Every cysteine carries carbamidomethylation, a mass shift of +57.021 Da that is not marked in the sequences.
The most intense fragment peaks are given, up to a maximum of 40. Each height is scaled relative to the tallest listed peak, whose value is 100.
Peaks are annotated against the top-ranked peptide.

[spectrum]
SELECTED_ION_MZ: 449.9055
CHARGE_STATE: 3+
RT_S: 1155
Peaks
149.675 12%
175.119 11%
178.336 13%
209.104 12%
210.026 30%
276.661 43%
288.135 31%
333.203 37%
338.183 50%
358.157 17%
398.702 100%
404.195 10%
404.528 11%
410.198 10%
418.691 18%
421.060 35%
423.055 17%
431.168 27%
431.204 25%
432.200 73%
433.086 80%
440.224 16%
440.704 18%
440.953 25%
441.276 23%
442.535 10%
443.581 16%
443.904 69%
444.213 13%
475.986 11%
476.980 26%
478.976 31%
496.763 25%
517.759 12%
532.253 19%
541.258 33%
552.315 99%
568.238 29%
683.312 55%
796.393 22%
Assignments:
* 175.119 = y1+ +R
* 338.183 = y2+ +Y
* 552.315 = y4+ +TI
* 276.661 = y4++
* 333.203 = y5++ +I
* 683.312 = b6+
* 796.393 = b7+ +I
* 398.702 = b7++
* 440.224 = b8-H2O++
* 496.763 = b9-H2O++
* 443.904 = precursor-H2O+++
Leading candidate: RPNDEAITIYR
Match probability: 0.90
Other candidates: none
Modified residues: none | Monoisotopic mass: 1346.6943 Da | Bonds covered: 4 of 10 | Observed mass: 1346.695 Da

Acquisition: The sample was prepared from Staphylococcus aureus. Experimental condition: strain: USA300 JE2; material: cells; medium: tryptic soy agar with 100 mM MgCl2; time: 24 h growth; extract: streptavidin enrichment of probe-labelled proteins. The proteins were cleaved with trypsin. Instrument: LTQ Orbitrap (fragmentation by CID).